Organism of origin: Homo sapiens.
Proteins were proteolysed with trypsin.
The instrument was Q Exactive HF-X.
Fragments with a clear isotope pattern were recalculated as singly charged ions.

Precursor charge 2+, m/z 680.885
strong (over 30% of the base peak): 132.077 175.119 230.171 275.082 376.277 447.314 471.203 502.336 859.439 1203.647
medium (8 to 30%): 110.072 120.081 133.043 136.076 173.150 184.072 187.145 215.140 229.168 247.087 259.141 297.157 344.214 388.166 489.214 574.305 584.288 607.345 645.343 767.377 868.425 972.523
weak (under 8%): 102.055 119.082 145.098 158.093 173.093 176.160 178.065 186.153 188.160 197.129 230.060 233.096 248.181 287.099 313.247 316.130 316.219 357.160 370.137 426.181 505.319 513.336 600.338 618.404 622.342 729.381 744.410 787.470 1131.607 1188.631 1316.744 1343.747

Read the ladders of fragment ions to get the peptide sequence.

Precursor neutral mass is 1359.755 Da (m/z 680.885, charge state 2+).

We read the y series from the C-terminus, starting from water plus a proton (19.018):
y1 175.119: +156.101 = R
y? 502.336: +327.217 = a stretch that the mass alone does not identify
y? 787.470: +285.134 = possibly E + R, or V + W
From the last y ion to the whole peptide (MH+): 573.29 = a stretch that the mass alone does not identify

From a start of one proton (1.007), the b ions read from the N-terminal end:
b1 344.214: +343.207 = N with the terminal +229.16
b3 574.305: +230.091 = possibly E + T, or M + V
b4 645.343: +71.038 = A
b5 744.410: +99.067 = V
b6 859.439: +115.029 = D
b7 972.523: +113.084 = L/I
Interval from the last b ion to the full peptide (MH+ less H2O): 370.23 = a stretch that the mass alone does not identify

b 972.523 plus y 175.119 differs from the neutral mass plus two protons by 214.13 = possibly L/I + T

What the steps support is (+229.16)-N[230.091]AVDL[214.13]R; they leave the rest open. I and L are not distinguished.

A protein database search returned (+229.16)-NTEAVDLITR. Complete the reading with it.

230.091 Da is TE, whose residues add up to 230.090.
214.13 Da is IT, whose residues add up to 214.132.
Peptide mass: 1359.756 Da (calculated).

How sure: near certain
Identified fragments:
m/z 175.119: y1
m/z 502.336: y4
m/z 787.470: y7
m/z 344.214: b1
m/z 574.305: b3
m/z 645.343: b4
m/z 744.410: b5
m/z 859.439: b6
m/z 972.523: b7
m/z 158.093: y1-NH3
m/z 259.141: y2-NH3
m/z 600.338: y5-NH3
m/z 316.219: a1
m/z 102.055: immonium E
m/z 230.171: tag ion